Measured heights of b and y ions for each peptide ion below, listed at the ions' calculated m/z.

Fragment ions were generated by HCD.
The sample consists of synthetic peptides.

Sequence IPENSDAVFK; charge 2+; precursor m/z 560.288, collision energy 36
503.746   100.0 = y9(2+), 780.389   77.6 = y7, 294.181   73.9 = y2, 909.431   69.9 = y8, 147.113   54.8 = y1, 1006.484   34.3 = y9,
464.287   24.5 = y4, 666.346   19.4 = y6, 393.250   14.5 = y3, 211.144   10.7 = b2, 579.314   9.5 = y5, 727.326   6.6 = b7

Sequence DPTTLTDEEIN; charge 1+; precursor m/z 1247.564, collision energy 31
629.314   100.0 = b6, 873.384   91.7 = b8, 415.182   87.1 = b4, 528.266   84.5 = b5, 1002.426   77.2 = b9, 314.135   46.0 = b3,
744.341   39.3 = b7

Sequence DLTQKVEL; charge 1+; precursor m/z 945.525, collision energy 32
685.388   100.0 = b6, 229.118   73.7 = b2, 488.308   36.6 = y4, 330.166   31.1 = b3, 814.430   29.5 = b7, 586.320   24.6 = b5,
458.225   20.9 = b4, 616.366   6.3 = y5

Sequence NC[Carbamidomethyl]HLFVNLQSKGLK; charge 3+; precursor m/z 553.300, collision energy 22
692.409   100.0 = y12(2+), 660.404   34.8 = y6, 275.081   31.2 = b2, 260.197   29.4 = y2, 885.404   17.0 = b7, 443.205   15.1 = b7(2+),
756.393   14.9 = b13(2+), 147.113   12.8 = y1, 672.292   12.8 = b5, 771.361   12.1 = b6, 387.248   11.7 = y7(2+), 887.531   10.0 = y8,
444.269   9.9 = y8(2+), 317.218   8.4 = y3

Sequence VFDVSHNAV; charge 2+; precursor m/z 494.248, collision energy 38
440.225   100.0 = y4, 527.257   73.6 = y5, 741.353   64.2 = y7, 362.171   53.8 = b3, 247.144   51.5 = b2, 888.421   28.3 = y8,
626.326   24.7 = y6, 118.086   24.5 = y1, 303.166   16.3 = y3, 189.123   11.8 = y2, 870.410   6.4 = b8, 799.373   5.3 = b7

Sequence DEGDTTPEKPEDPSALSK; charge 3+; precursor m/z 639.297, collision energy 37
602.351   100.0 = y6, 245.077   79.3 = b2, 943.473   78.9 = y9, 234.145   44.6 = y2, 649.335   36.0 = y12(2+), 536.288   20.3 = y10(2+),
147.113   17.2 = y1, 347.229   16.6 = y3, 1297.663   13.9 = y12, 302.098   13.8 = b3, 717.378   11.2 = y7, 836.407   10.3 = y16(2+),
418.266   9.5 = y4, 1070.464   9.3 = b10, 472.240   8.2 = y9(2+), 699.859   7.7 = y13(2+), 1071.568   7.6 = y10, 417.125   7.2 = b4,
846.420   6.8 = y8, 505.298   4.6 = y5, 807.896   3.2 = y15(2+), 1200.611   2.9 = y11, 518.173   2.8 = b5, 750.383   2.5 = y14(2+),
301.679   2.1 = y6(2+)

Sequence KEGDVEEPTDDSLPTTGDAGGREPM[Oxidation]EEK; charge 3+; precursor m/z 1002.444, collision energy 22
795.857   100.0 = y15(2+), 1109.992   98.2 = y21(2+), 787.347   70.2 = b7, 560.259   68.5 = y10(2+), 895.915   49.2 = y17(2+), 1288.569   46.0 = y24(2+),
1415.617   46.0 = b13, 953.428   40.7 = y18(2+), 1100.474   39.4 = b10, 1179.022   38.9 = b23(2+), 430.193   36.6 = b4, 1174.513   35.3 = y22(2+),
658.304   28.3 = b6, 1239.035   27.5 = y23(2+), 1439.114   27.4 = y27(2+), 1374.593   26.7 = y26(2+), 1215.501   26.5 = b11, 985.447   22.2 = b9,
1590.706   19.6 = y15, 991.451   19.1 = y8, 529.262   15.4 = b5, 147.113   12.2 = y1

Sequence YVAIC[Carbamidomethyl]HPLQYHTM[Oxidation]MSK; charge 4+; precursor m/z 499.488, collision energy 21
578.270   100.0 = y14(3+), 611.293   11.8 = y15(3+), 263.139   11.2 = b2, 554.591   5.9 = y13(3+), 516.897   4.4 = y12(3+), 626.297   3.6 = y10(2+),
774.841   3.1 = y12(2+), 495.243   3.0 = b12(3+), 694.826   2.5 = y11(2+), 417.867   1.3 = y10(3+), 334.176   0.7 = b3, 613.268   0.6 = y5,
375.667   0.6 = y6(2+), 521.228   0.5 = y8(2+), 831.383   0.5 = y13(2+), 372.679   0.4 = b6(2+), 512.221   0.3 = y4, 750.327   0.3 = y6,
744.350   0.3 = b6, 623.308   0.2 = b10(2+), 463.553   0.2 = y11(3+), 866.902   0.2 = y14(2+)

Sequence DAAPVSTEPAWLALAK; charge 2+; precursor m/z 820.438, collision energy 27
691.888   100.0 = y13(2+), 1186.647   42.8 = y11, 869.524   41.4 = y8, 187.071   17.5 = b2, 1382.768   16.9 = y13, 1099.615   14.4 = y10,
727.406   14.2 = y14(2+), 998.567   12.5 = y9, 258.108   11.1 = b3, 355.161   7.4 = b4, 1285.715   7.1 = y12, 454.230   6.8 = b5,
218.150   4.9 = y2, 402.271   4.2 = y4, 147.113   2.9 = y1, 331.234   2.8 = y3, 515.355   2.6 = y5, 541.262   2.5 = b6,
771.352   2.4 = b8, 701.434   1.7 = y6, 868.405   1.2 = b9, 642.309   1.2 = b7, 435.266   1.1 = y8(2+)

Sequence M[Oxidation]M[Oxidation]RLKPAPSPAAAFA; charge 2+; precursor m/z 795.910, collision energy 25
677.852   100.0 = b13(2+), 751.386   91.9 = b14(2+), 642.334   53.1 = b12(2+), 692.358   33.2 = b5, 899.462   30.5 = y10, 547.287   29.9 = y6,
606.815   29.0 = b11(2+), 860.448   22.4 = b7, 731.372   18.4 = y8, 564.263   14.9 = b4, 1027.557   10.9 = y11, 237.123   9.8 = y2